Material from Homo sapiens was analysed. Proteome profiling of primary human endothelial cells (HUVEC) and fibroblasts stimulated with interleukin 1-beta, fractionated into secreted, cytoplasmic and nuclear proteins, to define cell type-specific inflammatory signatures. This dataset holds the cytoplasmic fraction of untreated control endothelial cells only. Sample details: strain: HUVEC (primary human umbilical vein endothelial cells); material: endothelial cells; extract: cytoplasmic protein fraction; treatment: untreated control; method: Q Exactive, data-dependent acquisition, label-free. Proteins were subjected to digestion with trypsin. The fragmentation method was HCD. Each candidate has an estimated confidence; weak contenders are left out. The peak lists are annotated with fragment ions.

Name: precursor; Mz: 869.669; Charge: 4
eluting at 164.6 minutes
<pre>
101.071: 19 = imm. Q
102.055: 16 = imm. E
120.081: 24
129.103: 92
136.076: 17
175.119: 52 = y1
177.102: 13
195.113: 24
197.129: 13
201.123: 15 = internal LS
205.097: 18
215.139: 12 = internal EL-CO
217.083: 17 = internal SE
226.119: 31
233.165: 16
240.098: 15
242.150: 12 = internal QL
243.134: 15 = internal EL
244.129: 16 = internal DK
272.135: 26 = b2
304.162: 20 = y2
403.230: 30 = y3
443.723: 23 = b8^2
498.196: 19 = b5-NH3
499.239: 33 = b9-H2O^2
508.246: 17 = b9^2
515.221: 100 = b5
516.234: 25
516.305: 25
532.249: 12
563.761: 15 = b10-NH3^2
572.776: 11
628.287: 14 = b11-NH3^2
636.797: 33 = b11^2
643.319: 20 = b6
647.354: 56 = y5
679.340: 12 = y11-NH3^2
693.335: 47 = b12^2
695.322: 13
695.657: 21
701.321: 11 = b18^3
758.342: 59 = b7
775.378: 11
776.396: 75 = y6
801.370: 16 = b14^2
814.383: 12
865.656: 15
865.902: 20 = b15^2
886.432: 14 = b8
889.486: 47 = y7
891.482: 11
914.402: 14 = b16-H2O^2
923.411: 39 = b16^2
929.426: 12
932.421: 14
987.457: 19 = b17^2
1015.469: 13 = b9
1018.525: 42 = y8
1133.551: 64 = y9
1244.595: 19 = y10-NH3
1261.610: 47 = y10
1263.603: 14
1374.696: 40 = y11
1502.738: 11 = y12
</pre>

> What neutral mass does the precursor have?
3474.647 Da, obtained as 4 × (m/z − 1.00728).

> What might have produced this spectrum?
RDAGDKDKEQELSEEDKQLQDELEMLVER - 99%

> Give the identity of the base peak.
Identity of m/z 515.221: b5 - the first 5 residues (RDAGD), charge 1+.